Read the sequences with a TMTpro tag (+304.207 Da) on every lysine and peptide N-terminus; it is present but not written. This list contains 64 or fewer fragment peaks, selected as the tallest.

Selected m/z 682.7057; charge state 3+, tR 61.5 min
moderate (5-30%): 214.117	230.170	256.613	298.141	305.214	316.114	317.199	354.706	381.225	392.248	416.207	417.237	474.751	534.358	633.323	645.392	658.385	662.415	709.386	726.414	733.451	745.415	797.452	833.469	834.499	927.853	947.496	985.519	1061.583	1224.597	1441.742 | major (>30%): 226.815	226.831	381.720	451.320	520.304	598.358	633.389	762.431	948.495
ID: SQLEADLSTAQM[Oxidation]K
Probability: 99%
Explained intensity: 60%
Bond coverage: 11 of 12
Protein: DNA recombination protein rmuC (Bd0545, Q6MQC9)
Taxon: Bdellovibrio bacteriovorus
Neutral mass: 2045.095 Da
Peak annotations:
* 305.214 = cleaved tag
* 316.114 = int(EAD)
* 392.248 = b1
* 451.320 = y1
* 520.304 = b2
* 534.358 = y2-CH4SO
* 598.358 = y2
* 633.389 = b3
* 662.415 = y3-CH4SO
* 709.386 = y3-NH3
* 726.414 = y3
* 733.451 = y4-CH4SO
* 762.431 = b4
* 797.452 = y4
* 833.469 = b5
* 834.499 = y5-CH4SO
* 948.495 = b6
* 1061.583 = b7

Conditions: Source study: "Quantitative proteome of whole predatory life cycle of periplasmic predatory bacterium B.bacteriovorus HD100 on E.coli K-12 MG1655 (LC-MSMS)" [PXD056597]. The biological material was derived from Bdellovibrio bacteriovorus HD100. Recorded for this sample: strain: HD100 and K-12 MG1655; material: cell pellet; genotype: wild type; medium: Ca/HEPES buffer. Digest: trypsin. The experiment used Orbitrap Fusion Lumos as its mass spectrometer.